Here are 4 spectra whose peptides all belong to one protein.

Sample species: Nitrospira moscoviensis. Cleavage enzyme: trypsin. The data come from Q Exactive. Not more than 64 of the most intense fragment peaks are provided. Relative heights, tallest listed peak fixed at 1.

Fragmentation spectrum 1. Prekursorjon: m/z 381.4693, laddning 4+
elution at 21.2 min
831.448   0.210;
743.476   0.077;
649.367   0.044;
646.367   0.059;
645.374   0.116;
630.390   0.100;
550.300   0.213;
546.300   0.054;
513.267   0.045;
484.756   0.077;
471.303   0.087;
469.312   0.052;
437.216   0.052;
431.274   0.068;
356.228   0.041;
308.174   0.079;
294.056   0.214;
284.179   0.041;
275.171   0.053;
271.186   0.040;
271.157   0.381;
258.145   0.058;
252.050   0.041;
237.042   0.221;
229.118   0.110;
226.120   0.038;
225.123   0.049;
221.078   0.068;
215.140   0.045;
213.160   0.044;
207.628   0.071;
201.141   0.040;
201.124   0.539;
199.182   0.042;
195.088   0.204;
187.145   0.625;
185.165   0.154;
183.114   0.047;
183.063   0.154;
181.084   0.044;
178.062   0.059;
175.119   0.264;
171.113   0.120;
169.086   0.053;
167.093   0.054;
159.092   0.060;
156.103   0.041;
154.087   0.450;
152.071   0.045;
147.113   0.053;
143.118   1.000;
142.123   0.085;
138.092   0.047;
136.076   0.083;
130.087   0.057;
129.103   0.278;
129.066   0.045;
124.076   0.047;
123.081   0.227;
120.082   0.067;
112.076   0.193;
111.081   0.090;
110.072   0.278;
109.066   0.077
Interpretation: TIGLIGHWVDQKR - 99%
Annotation:
187.145 a2
110.072 imm H
175.119 y1
831.448 y6
645.374 y5
308.174 int(IGH)
484.756 y7(2+)
207.628 y3-17(2+)
431.274 y3
159.092 imm W
546.300 y4
215.140 b2
513.267 y8(2+)

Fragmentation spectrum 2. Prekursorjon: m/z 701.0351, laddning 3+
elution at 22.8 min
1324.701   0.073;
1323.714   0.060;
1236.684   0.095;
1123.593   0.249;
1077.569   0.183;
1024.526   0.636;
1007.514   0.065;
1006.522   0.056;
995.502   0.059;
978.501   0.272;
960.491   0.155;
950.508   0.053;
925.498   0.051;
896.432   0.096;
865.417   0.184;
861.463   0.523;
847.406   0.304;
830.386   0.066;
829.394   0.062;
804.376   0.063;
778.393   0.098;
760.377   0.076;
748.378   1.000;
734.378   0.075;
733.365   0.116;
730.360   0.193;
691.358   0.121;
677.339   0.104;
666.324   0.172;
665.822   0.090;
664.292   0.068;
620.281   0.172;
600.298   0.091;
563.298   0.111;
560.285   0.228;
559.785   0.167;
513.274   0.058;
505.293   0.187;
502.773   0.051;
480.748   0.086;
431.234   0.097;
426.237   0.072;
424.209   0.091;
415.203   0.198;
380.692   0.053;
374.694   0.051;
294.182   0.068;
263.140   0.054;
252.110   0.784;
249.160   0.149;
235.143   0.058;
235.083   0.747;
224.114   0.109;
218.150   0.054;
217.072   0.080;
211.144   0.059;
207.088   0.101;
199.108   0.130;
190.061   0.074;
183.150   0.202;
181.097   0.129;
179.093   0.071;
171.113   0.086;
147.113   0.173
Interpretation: NHPTINTSLVYIGADRAMK - 98%
Annotation:
748.378 y7
252.110 b2
235.083 b2-17
1024.526 y9
861.463 y8
847.406 b8-18
978.501 b9
1123.593 y10
505.293 y4
865.417 b8
1077.569 b10
147.113 y1
960.491 b9-18
199.108 int(PT)
181.097 int(PT-18)
691.358 y6
563.298 b5
224.114 a2
677.339 b6
431.234 y8(2+)
1236.684 y11
424.209 b8-18(2+)
171.113 int(IG)
480.748 b9-18(2+)
760.377 b7-18
426.237 int(PTIN)
1323.714 y12
235.143 int(VY-28)
1006.522 y9-18
263.140 int(VY)
380.692 b7-18(2+)
950.508 a9
374.694 y7(2+)
925.498 y17(2+)

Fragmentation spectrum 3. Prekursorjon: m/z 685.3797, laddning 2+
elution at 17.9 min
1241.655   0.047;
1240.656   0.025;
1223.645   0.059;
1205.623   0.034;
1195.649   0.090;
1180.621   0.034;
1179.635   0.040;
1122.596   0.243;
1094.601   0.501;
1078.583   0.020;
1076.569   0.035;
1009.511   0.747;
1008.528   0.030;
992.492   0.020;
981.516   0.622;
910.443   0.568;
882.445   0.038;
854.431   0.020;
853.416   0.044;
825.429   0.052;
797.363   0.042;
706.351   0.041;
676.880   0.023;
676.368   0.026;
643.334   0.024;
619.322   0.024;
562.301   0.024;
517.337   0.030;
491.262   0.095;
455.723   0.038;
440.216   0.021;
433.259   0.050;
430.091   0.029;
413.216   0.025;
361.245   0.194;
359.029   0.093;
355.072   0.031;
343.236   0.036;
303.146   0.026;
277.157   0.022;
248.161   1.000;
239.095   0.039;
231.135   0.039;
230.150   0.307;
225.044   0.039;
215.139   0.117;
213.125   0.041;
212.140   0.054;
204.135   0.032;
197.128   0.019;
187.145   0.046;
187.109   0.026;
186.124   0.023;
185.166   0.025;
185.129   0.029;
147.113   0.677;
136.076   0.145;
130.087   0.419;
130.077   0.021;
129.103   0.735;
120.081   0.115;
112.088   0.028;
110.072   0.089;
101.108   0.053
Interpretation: LYREGSFGVITK - 99%
Annotation:
248.161 y2
1009.511 b9
129.103 y1-18
147.113 y1
981.516 a9
910.443 b8
1094.601 a10
130.087 y1-17
230.150 y2-18
1122.596 b10
361.245 y3
136.076 imm Y
215.139 int(IT)
120.081 imm F
1195.649 a11
1223.645 b11
101.108 imm K
825.429 a7
433.259 b3
187.145 int(IT-28)
853.416 b7
706.351 b6
231.135 y2-17
455.723 b8(2+)
882.445 a8
343.236 y3-18
1076.569 y10-17
1205.623 b11-18
517.337 y5
112.088 imm R-17
676.368 precursor-18(2+)
562.301 b4
619.322 b5
277.157 b2
992.492 b9-17
197.128 int(IT-18)

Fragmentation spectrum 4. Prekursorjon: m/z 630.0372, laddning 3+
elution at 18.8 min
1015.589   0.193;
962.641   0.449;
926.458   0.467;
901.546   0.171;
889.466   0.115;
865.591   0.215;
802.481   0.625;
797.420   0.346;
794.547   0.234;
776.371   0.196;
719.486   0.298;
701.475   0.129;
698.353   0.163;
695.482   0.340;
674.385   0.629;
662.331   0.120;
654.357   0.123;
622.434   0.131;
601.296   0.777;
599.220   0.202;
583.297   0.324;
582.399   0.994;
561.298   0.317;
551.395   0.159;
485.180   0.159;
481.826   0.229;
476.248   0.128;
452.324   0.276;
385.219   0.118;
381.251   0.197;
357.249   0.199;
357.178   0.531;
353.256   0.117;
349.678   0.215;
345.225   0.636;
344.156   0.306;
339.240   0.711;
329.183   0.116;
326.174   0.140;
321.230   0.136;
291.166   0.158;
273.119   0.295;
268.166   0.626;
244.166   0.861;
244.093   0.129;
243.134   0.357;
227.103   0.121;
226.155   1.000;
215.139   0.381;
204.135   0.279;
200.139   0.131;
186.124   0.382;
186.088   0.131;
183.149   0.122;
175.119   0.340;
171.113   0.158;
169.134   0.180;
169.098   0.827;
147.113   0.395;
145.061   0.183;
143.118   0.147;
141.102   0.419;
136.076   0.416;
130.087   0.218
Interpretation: SGQAKEPVEPAVLPKLPK - 99%
Annotation:
226.155 y2-18
582.399 y5
244.166 y2
601.296 b6
339.240 y3-18
268.166 int(PAV)
926.458 b9
962.641 y9
147.113 y1
797.420 b8
695.482 y6
344.156 b4
273.119 b3
452.324 int(LPKL)
794.547 y7
481.826 y9(2+)
130.087 y1-17
865.591 y8
349.678 b7(2+)
357.249 y3
381.251 int(PAVL)
145.061 b2
698.353 b7
326.174 int(EPV)
385.219 int(GQAK)
329.183 int(AKE)

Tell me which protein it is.
ATP citrate lyase, alpha subunit (aclA, A0A0K2G940).

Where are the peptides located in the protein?
NHPTINTSLVYIGADRAMK (75-93), LYREGSFGVITK (164-175), SGQAKEPVEPAVLPKLPK (321-338), TIGLIGHWVDQKR (567-579).

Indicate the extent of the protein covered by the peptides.
Coverage 10% (62/606 residues).